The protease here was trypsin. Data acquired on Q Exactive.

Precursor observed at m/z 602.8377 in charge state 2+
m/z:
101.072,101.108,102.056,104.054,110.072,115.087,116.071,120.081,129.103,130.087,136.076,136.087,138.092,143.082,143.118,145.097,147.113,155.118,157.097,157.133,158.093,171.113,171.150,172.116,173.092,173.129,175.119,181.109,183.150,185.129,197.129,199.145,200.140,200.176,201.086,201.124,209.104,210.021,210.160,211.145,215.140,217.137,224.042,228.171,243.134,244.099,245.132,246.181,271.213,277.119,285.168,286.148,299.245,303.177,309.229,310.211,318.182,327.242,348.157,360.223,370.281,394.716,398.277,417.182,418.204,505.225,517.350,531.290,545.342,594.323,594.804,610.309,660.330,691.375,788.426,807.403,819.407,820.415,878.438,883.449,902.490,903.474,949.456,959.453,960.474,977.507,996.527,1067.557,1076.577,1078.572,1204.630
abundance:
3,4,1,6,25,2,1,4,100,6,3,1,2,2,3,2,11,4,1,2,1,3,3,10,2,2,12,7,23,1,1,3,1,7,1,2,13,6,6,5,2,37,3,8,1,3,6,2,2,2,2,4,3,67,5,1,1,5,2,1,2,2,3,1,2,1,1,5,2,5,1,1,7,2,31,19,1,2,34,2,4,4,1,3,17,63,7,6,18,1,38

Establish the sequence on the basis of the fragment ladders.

The precursor has m/z 602.8377 and charge 2+, which gives a neutral mass of 1203.661 Da.

Start at 19.018 (water plus a proton) and follow the y series from the C-terminus:
y1 175.119: +156.101 = R
y2 303.177: +128.058 = Q
y3 418.204: +115.027 = D
y4 531.290: +113.086 = L/I
y5 660.330: +129.040 = E
y6 807.403: +147.073 = F
y7 878.438: +71.035 = A
y8 977.507: +99.069 = V
y9 1076.577: +99.070 = V
From the last y ion to the intact peptide (MH+): 128.09 = K

b fragments, read from the N-terminus, starting with one proton (1.007):
b2 228.171: +227.164 = perhaps K + V (order unknown)
b3 327.242: +99.071 = V
b4 398.277: +71.035 = A
b5 545.342: +147.065 = F
b? 902.490: +357.148 = residues left unassigned
From the end of the b ladder to the whole peptide (MH+, less water): 284.17 = perhaps Q + R (order unknown)

The peptide assignment is KVVAFEIDQR, for which the calculated mass is 1203.661 Da. Telling L from I takes more than these masses.

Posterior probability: 0.99
What each peak is:
mz,ion
101.072,Imm-Q
101.108,a1
102.056,Imm-E
120.081,Imm-F
143.118,int(VA-CO)
158.093,y1-NH3
171.113,int(VA)
171.150,int(VV-CO)
175.119,y1
199.145,int(VV)
200.176,a2
210.160,b2-H2O
211.145,b2-NH3
215.140,int(EI-CO)
228.171,b2
243.134,int(EI)
277.119,int(FE)
285.168,y2-H2O
286.148,y2-NH3
299.245,a3
303.177,y2
309.229,b3-H2O
310.211,b3-NH3
318.182,int(VAF)
327.242,b3
348.157,int(AFE)
370.281,a4
398.277,b4
418.204,y3
517.350,a5
531.290,y4
545.342,b5
594.323,parent-NH3 2+
660.330,y5
807.403,y6
878.438,y7
902.490,b8
960.474,y8-NH3
977.507,y8
1076.577,y9